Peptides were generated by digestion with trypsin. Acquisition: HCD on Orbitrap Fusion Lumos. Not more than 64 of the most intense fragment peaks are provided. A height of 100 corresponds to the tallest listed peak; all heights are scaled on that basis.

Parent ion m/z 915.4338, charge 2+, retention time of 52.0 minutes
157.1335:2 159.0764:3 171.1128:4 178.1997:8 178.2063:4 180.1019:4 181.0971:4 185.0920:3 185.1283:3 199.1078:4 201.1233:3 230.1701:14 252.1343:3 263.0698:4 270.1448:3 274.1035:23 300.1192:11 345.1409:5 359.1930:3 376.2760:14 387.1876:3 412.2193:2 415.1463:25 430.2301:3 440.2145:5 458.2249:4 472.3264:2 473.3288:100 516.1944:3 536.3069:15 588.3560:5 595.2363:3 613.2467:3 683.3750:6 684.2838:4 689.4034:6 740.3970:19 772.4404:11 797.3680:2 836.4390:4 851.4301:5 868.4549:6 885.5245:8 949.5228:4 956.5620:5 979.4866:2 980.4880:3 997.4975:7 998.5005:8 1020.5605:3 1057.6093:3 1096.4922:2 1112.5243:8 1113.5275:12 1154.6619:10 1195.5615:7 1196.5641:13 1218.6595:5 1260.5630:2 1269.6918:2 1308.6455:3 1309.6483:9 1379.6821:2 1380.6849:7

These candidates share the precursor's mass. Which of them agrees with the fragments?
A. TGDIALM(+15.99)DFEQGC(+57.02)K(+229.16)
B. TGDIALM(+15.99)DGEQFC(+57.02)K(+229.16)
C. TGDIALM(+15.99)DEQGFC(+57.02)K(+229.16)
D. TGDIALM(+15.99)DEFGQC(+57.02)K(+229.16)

Option C, TGDIALM(+15.99)DEQGFC(+57.02)K(+229.16). Ion types: b and y; matched: 8 for A, 9 for B, 11 for C and 9 for D.

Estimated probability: 99%
Fragment ions:
376.28: y1
536.31: y2
683.38: y3
740.40: y4
868.45: y5
997.50: y6
1112.52: y7
159.08: b2
274.10: b3
387.19: b4
458.22: b5
851.43: y5-NH3
979.49: y6-H2O
1195.56: y8-CH4SO
1308.65: y9-CH4SO
1379.68: y10-CH4SO
440.21: b5-H2O
359.19: a4
430.23: a5
230.17: whole tag
998.50: y6 M+1